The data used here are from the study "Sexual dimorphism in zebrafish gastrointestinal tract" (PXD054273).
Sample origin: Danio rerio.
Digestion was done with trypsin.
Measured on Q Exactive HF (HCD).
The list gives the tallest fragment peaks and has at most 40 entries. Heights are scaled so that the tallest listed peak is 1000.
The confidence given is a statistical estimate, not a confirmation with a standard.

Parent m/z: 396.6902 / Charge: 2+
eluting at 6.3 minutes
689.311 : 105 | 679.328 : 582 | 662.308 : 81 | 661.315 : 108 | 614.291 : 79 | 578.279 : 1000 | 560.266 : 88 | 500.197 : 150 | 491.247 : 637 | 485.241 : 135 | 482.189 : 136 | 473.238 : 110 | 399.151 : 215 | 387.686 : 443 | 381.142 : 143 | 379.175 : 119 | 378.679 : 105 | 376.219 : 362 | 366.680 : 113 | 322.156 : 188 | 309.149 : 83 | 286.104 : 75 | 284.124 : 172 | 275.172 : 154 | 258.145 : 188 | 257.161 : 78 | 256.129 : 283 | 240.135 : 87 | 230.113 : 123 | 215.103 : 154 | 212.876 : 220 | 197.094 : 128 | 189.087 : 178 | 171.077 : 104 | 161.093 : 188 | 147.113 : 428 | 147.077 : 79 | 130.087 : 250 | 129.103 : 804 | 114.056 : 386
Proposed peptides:
* (ac)-ATSDTQK | 99%
Mods: acetylation on the N-terminus | Chemical formula: C31H53N9O15 | Theoretical neutral mass: 791.3661 Da | Mass error: -0.3 ppm | Matched intensity: 78% | Cleavages seen: 6 of 6 | Neutral mass: 791.366 Da | Order not fixed by the main ion series: none
Fragment assignments: 147.113 -> y1, 275.172 -> y2, 376.219 -> y3, 491.247 -> y4, 578.279 -> y5, 679.328 -> y6, 114.056 -> b1, 215.103 -> b2, 129.103 -> y1-H2O, 130.087 -> y1-NH3, 257.161 -> y2-H2O, 258.145 -> y2-NH3, 473.238 -> y4-H2O, 560.266 -> y5-H2O, 661.315 -> y6-H2O, 197.094 -> b2-H2O, 284.124 -> b3-H2O, 399.151 -> b4-H2O, 500.197 -> b5-H2O, 387.686 -> precursor-H2O(2+), 161.093 -> internal TS-CO, 171.077 -> internal TS-H2O, 189.087 -> internal TS, 230.113 -> internal TQ